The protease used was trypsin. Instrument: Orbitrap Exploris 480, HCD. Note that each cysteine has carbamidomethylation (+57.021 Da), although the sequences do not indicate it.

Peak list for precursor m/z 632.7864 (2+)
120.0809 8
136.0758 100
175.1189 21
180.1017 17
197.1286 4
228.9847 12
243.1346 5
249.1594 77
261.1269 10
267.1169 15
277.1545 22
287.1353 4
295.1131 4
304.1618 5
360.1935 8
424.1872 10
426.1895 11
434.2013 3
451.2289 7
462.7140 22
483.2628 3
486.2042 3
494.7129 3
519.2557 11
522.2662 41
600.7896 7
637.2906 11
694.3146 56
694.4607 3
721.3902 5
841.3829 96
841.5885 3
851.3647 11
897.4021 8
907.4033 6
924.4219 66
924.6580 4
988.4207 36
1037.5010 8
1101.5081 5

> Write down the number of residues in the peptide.
Residues: 10.

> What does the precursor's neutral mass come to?
First m/z − 1.00728, then × 2: 1263.558 Da.

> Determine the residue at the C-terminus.
Arginine [R].

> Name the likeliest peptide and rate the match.
YLM[+15.9949]FGDAFER (confidence 99%)

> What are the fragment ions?
  175.1189 y1 +R
  304.1618 y2 +E
  451.2289 y3 +F
  522.2662 y4 +A
  637.2906 y5 +D
  694.3146 y6 +G
  841.3829 y7 +F
  988.4207 y8 +M[+15.9949]
  494.7129 y8++
  1101.5081 y9 +L
  277.1545 b2 +YL
  424.1872 b3 +M[+15.9949]
  287.1353 y2-NH3
  434.2013 y3-NH3
  924.4219 y8-CH4SO
  462.7140 y8-CH4SO++
  486.2042 y8-NH3++
  1037.5010 y9-CH4SO
  360.1935 b3-CH4SO
  249.1594 a2
  600.7896 p-CH4SO++
  261.1269 internal-LM[+15.9949]
  267.1169 internal-M[+15.9949]F-CO
  295.1131 internal-M[+15.9949]F
  120.0809 immonium F
  136.0758 immonium Y